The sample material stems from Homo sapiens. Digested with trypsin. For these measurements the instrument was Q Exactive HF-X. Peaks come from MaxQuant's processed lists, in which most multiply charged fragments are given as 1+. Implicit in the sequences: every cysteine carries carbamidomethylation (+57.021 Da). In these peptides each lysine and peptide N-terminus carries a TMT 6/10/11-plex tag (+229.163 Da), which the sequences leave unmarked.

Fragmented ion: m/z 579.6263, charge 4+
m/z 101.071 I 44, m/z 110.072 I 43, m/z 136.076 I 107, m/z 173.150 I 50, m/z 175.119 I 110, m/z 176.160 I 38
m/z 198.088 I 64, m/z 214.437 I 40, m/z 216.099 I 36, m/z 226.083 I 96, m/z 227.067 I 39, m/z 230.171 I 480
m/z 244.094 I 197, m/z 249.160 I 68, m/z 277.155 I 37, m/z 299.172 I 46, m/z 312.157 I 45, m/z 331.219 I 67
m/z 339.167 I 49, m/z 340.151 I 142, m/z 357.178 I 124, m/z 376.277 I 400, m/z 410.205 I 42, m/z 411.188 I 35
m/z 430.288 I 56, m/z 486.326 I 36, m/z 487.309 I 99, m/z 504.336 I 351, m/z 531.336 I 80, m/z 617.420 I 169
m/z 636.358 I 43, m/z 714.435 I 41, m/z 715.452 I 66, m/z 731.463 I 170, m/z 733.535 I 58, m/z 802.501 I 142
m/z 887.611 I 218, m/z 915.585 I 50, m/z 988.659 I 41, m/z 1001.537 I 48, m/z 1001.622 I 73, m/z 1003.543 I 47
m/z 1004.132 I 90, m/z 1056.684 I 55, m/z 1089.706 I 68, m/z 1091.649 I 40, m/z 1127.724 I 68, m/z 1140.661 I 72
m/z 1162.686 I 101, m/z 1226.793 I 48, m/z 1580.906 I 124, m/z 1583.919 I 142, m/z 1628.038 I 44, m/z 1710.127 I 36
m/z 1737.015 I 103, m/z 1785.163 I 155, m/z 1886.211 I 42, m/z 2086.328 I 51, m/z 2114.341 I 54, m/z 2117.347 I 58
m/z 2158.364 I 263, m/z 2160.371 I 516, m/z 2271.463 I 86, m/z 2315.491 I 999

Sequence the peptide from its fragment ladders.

Precursor m/z = 579.6263, charge = 4+, neutral mass = 2314.476 Da.

y ions read from the C-terminal end; the starting point is water plus a proton (19.018):
y1 376.277: +357.259 = K(+229.16)
y2 733.535: +357.258 = K(+229.16)
y4 887.611: +154.076 = a gap that fits G + P (order open)
y5 988.659: +101.048 = T
y6 1089.706: +101.047 = T
y ion 1785.163: +695.457 = a gap of unknown composition
y ion 1886.211: +101.048 = T
Gap from the last y ion to MH+: 429.27 = a gap that fits L/I + S, or T + V, after taking off the terminal +229.16 (order open)

Series: b; read from: N-terminus; start: a proton (1.007):
b1 331.219: +330.212 = T with the terminal +229.16
b2 430.288: +99.069 = V
b3 531.336: +101.048 = T
b ion 1056.684: +525.348 = a gap of unknown composition
b ion 1127.724: +71.040 = A
b ion 1226.793: +99.069 = V

Together the steps give TVT<525.348>AVTT<154.076>KK, with each open stretch written as its mass.

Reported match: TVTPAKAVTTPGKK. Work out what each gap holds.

- PAK(+229.16): calculated 525.348, observed 525.348
- PG: calculated 154.074, observed 154.076
Its calculated mass is 2314.476 Da, and the precursor gives 2314.476.

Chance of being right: 0.99
Fragment matches: 230.171 (tag ion); 331.219 (b1); 376.277 (y1); 430.288 (b2); 531.336 (b3); 733.535 (y2); 887.611 (y4); 988.659 (y5); 1056.684 (b6); 1089.706 (y6); 1127.724 (b7); 1226.793 (b8); 1785.163 (y11); 1886.211 (y12); 2315.491 (precursor)